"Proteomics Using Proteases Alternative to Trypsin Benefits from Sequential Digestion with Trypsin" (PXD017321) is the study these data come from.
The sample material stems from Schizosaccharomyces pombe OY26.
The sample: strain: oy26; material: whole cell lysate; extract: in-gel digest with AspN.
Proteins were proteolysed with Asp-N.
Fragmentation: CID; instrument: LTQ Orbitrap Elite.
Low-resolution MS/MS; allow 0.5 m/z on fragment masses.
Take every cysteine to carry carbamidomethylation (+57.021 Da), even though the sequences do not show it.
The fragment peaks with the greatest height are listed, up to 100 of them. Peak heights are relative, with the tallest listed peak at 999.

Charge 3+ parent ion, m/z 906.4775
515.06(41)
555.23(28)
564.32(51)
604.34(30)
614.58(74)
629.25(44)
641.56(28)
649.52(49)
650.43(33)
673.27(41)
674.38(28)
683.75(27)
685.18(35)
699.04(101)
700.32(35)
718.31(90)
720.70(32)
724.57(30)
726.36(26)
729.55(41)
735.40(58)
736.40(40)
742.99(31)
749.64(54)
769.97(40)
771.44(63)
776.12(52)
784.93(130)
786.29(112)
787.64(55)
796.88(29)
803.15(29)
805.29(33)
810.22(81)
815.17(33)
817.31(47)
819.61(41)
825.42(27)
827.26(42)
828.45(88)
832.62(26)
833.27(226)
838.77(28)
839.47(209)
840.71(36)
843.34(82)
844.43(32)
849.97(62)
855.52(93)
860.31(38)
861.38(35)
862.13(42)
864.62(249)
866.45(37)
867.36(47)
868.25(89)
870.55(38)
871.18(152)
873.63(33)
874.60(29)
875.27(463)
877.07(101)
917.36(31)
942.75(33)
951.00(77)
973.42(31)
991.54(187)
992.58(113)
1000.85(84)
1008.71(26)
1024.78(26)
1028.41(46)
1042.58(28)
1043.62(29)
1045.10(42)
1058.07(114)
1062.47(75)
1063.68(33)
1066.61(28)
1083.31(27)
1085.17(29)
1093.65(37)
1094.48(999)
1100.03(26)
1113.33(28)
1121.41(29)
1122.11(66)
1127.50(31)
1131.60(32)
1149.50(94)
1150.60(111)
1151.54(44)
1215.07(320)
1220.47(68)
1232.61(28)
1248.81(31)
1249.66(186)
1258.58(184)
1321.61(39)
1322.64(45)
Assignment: DAAMQRLGGKVVAVTASASSVNKGESLA
Estimated probability: 99%
Modifications: none
Precursor mass error: -2.6 ppm
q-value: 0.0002
Protein match: Multifunctional protein ura1 (ura1, Q09794)
Organism: Schizosaccharomyces pombe
Order taken from the database: A2-R6, G9-K10, V12-V14, K23-G24
Annotated peaks: 604.34 is y6 | 673.27 is b6 | 699.04 is b14²⁺ | 700.32 is y7-H2O | 718.31 is y7 | 784.93 is b16²⁺ | 786.29 is b7 | 810.22 is b25³⁺ | 817.31 is y8 | 828.45 is b17²⁺ | 843.34 is b8 | 844.43 is b8 M+1 | 868.25 is y27³⁺ | 877.07 is b27³⁺ | 973.42 is y10-H2O | 991.54 is y10 | 992.58 is y10 M+1 | 1000.85 is b21²⁺ | 1028.41 is b10 | 1062.47 is y11 | 1127.50 is b11 | 1149.50 is y12 | 1150.60 is b24²⁺ | 1215.07 is b25²⁺ | 1220.47 is y13 | 1258.58 is b26²⁺ | 1321.61 is y14